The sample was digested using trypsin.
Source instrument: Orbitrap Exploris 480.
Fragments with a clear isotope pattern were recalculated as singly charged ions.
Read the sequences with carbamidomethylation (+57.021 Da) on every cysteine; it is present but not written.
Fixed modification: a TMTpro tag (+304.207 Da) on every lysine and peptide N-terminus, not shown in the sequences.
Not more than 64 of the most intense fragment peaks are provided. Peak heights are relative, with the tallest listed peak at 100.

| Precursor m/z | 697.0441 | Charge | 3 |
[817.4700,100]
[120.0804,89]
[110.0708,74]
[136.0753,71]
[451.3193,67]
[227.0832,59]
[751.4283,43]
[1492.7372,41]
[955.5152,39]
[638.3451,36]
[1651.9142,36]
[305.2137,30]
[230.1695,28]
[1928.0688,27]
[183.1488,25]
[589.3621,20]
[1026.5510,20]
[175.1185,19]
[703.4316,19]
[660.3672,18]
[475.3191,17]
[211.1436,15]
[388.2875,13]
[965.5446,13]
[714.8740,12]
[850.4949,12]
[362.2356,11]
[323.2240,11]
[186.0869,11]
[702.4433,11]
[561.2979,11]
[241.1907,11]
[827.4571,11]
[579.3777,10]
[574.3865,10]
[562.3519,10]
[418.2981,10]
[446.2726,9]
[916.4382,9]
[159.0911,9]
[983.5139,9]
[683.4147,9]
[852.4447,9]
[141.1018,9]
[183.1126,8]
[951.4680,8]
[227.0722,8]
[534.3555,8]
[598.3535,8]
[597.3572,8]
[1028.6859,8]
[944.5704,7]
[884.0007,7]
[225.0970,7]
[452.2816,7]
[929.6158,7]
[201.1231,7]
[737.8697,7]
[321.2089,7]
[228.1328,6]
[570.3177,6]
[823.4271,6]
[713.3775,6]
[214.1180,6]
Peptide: GLNLDFPLSDDM(+15.99)K [very high]
Modifications: oxidation on M12 | Monoisotopic mass: 2088.1058 Da | Share of listed intensity explained: 29% | Bonds covered: 8 of 12 | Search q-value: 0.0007
Peak identities: b5 at 817.4700; Imm-F at 120.0804; y1 at 451.3193; cleaved tag at 305.2137; b3 at 589.3621; b2 at 475.3191; b1 at 362.2356; b4 at 702.4433; y2-CH4SO at 534.3555; y2 at 598.3535; y3 at 713.3775